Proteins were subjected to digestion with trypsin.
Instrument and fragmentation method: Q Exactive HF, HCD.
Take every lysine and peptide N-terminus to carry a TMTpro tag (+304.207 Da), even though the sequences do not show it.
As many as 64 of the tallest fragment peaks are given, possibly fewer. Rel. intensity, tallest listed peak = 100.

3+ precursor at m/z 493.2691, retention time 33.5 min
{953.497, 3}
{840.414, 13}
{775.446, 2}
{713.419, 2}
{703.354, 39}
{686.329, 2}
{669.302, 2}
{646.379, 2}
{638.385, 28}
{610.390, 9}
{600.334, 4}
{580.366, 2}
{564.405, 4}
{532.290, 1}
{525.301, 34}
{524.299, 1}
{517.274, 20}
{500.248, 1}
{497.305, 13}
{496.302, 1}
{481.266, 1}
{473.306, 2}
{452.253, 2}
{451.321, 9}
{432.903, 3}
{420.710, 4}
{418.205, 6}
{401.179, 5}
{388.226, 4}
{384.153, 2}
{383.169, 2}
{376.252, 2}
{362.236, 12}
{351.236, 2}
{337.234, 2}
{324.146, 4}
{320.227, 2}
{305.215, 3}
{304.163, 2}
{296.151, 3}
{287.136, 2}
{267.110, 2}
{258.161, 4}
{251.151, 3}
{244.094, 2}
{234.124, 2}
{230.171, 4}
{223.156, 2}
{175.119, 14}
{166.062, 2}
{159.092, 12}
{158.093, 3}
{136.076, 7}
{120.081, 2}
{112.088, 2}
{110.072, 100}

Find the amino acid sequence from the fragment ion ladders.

The precursor ion at m/z 493.2691 carries charge 3+, so its neutral mass is 1476.785 Da.

With water plus a proton (19.018) as the starting point, the y ladder from the C-terminus reads:
y1 175.119: +156.101 = R
y2 304.163: +129.044 = E
y3 418.205: +114.042 = N
y4 517.274: +99.069 = V
y5 703.354: +186.080 = W
y6 840.414: +137.060 = H
y7 953.497: +113.083 = L/I
Step from the last y ion to MH+: 524.30 = a gap (could be G + Y, after taking off the terminal +304.21, in either order)

b ions in order from the N-terminus, measured from a proton (1.007):
b1 362.236: +361.229 = G with the terminal +304.21
b2 525.301: +163.065 = Y
b3 638.385: +113.084 = L/I
b4 775.446: +137.061 = H

GYLHWVNER, calculated mass 1476.780 Da, is the peptide that was matched. The ladders do not distinguish L from I.

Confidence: firm
Interpreted peaks:
y_1	175.119
y_2	304.163
y_3	418.205
y_4	517.274
y_5	703.354
y_6	840.414
y_6^2+	420.710
y_7	953.497
b_1	362.236
b_2	525.301
b_3	638.385
b_4	775.446
b_4^2+	388.226
b_5^2+	481.266
y_1-NH3	158.093
y_2-NH3	287.136
y_3-NH3	401.179
y_4-NH3	500.248
y_5-NH3	686.329
a_2	497.305
a_3	610.390
LH-CO internal	223.156
NE internal	244.094
LH internal	251.151
HW-CO internal	296.151
HW internal	324.146
immonium H	110.072
immonium R-NH3	112.088
immonium Y	136.076
immonium W	159.092
whole tag	305.215